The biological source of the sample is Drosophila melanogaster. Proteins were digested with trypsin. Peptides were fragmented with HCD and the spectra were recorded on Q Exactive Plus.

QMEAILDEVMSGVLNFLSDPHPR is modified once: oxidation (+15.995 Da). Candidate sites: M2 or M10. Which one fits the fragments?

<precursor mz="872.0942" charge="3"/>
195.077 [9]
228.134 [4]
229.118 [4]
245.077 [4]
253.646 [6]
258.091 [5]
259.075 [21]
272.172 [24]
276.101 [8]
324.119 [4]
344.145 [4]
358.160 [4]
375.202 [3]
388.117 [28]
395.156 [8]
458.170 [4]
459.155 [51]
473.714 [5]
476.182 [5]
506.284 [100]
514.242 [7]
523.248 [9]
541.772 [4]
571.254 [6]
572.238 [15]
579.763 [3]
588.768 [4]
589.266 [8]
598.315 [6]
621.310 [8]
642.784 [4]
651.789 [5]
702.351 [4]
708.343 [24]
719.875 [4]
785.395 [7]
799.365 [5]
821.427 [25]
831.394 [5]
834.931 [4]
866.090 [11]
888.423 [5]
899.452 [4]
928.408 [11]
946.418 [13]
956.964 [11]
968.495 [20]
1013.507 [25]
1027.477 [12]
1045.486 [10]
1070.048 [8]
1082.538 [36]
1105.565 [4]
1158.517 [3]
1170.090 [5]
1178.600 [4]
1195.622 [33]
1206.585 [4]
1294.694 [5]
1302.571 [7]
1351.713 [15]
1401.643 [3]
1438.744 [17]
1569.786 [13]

The position is M2, as in QM(+15.99)EAILDEVMSGVLNFLSDPHPR. For b8 at 946.418, y18 2+ at 1013.507 and y14 at 1569.786, M2 gives a match and placement on M10 gives none.

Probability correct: 99%
Labelled peaks:
272.172 → y2 +PR
506.284 → y4 +PH
253.646 → y4 2+
621.310 → y5 +D
708.343 → y6 +S
821.427 → y7 +L
968.495 → y8 +F
1082.538 → y9 +N
541.772 → y9 2+
1195.622 → y10 +L
598.315 → y10 2+
1294.694 → y11 +V
1351.713 → y12 +G
1438.744 → y13 +S
719.875 → y13 2+
1569.786 → y14 +M
785.395 → y14 2+
834.931 → y15 2+ +V
899.452 → y16 2+ +E
956.964 → y17 2+ +D
1013.507 → y18 2+ +L
1070.048 → y19 2+ +I
1105.565 → y20 2+ +A
1170.090 → y21 2+ +E
276.101 → b2 +QM(+15.99)
476.182 → b4 +EA
589.266 → b5 +I
702.351 → b6 +L
946.418 → b8 +DE
1045.486 → b9 +V
1178.600 → y10-NH3
258.091 → b2-H2O
259.075 → b2-NH3
388.117 → b3-NH3
458.170 → b4-H2O
459.155 → b4-NH3
571.254 → b5-H2O
572.238 → b5-NH3
799.365 → b7-H2O
928.408 → b8-H2O
1027.477 → b9-H2O
1158.517 → b10-H2O
1302.571 → b12-H2O
1401.643 → b13-H2O
866.090 → p-H2O 3+
228.134 → int. LN
229.118 → int. LD
245.077 → int. DE
344.145 → int. DEV
358.160 → int. LDE
375.202 → int. LNF